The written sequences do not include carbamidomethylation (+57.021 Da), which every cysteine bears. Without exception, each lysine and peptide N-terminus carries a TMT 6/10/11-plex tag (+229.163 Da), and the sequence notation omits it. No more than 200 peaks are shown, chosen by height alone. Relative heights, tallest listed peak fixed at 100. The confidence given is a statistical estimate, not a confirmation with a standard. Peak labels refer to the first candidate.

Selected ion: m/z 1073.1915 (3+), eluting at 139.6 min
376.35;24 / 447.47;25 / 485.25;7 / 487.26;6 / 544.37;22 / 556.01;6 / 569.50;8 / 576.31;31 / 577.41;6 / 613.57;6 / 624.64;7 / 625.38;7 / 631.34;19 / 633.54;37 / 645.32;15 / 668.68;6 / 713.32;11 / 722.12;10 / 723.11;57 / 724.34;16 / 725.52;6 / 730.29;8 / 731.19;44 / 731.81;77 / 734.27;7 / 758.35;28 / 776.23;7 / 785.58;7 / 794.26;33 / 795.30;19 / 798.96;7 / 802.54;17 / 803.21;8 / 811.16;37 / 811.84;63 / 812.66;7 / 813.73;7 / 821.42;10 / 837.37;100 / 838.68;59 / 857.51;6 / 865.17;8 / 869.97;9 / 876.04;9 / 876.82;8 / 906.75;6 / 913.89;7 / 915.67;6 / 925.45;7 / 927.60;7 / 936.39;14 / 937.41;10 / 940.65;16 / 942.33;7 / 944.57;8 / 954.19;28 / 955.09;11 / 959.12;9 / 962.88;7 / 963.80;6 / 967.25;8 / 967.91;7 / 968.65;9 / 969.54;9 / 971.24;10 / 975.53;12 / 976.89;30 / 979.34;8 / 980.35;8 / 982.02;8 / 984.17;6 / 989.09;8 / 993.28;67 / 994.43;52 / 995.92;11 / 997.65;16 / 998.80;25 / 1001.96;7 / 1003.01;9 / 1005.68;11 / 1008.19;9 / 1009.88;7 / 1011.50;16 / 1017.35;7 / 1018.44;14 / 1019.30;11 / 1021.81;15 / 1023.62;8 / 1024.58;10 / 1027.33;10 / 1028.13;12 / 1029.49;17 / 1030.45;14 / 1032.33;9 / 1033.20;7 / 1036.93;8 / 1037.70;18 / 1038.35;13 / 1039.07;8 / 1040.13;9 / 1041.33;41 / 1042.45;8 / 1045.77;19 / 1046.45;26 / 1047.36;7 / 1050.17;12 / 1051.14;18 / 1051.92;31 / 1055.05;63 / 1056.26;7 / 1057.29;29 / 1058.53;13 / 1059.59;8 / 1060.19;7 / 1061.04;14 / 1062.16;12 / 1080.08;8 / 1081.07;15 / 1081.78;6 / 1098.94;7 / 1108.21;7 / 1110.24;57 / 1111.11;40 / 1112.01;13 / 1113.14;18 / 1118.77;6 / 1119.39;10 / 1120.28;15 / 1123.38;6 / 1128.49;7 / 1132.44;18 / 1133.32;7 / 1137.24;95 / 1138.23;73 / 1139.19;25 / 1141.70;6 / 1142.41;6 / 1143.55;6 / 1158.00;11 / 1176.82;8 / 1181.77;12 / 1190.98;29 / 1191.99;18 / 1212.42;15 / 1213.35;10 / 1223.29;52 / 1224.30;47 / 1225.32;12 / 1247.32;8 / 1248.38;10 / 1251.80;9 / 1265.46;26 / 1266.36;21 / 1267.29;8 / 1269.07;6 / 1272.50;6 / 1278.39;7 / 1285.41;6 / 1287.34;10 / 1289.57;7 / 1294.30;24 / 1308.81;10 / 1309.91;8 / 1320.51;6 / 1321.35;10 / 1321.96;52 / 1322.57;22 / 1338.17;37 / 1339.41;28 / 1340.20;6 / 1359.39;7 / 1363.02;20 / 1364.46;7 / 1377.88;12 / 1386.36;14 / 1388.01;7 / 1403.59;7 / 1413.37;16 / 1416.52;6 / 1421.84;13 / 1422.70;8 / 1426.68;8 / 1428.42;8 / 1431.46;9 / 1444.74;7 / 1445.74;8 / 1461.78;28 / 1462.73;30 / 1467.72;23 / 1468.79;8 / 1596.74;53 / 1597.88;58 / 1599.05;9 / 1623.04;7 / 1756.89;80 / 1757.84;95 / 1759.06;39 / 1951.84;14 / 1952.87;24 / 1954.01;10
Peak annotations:
576.31  y3
577.41  y3 isotope
723.11  y4
731.81  y12^2
776.23  b5-18
794.26  b5
795.30  b5 isotope
811.84  y13^2
837.37  y5
876.04  y14^2
936.39  y6
937.41  y6 isotope
940.65  y15^2
954.19  b6
955.09  b6 isotope
976.89  b15^2
993.28  y7
994.43  y7 isotope
997.65  y16^2
1041.33  b16^2
1110.24  b8
1111.11  b8 isotope
1120.28  y9-17
1132.44  y19^2 or b19-18^2
1137.24  y9
1138.23  y9 isotope
1190.98  b20^2
1212.42  y20^2
1223.29  b9
1224.30  b9 isotope
1248.38  y10-17 or b21^2
1265.46  y10
1266.36  y10 isotope
1294.30  y21^2
1321.96  b22^2
1338.17  b10
1364.46  y11
Suggested sequence: TNVSYCGVLDEECPVQGSGVNFEAK (99%)
Mods: only the fixed ones
Chemical formula: C132[13C]8H219N33[15N]2O47S2
Mass error: +1.7 ppm
Bonds covered: 17 of 24
Source protein: Voltage-dependent L-type calcium channel subunit beta-3 (CACNB3, P54284)
Location: 66-90

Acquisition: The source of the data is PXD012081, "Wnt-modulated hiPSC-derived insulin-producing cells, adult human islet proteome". The material is from Homo sapiens. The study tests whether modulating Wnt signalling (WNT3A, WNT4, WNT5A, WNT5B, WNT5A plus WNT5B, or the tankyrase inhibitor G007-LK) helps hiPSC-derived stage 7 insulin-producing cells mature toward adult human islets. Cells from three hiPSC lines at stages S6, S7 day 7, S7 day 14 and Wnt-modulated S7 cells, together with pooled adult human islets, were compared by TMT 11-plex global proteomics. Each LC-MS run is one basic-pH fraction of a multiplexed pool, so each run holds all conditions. Sample conditions: run type: fraction series; material: hiPSC-derived pancreatic endocrine cells and adult pancreatic islets (mixed in TMT pool); extract: basic pH reversed-phase peptide fraction. Proteins were digested with trypsin. Mass spectrometer: Orbitrap Fusion. Fragmentation method: CID. Low-resolution MS/MS; allow 0.5 m/z on fragment masses.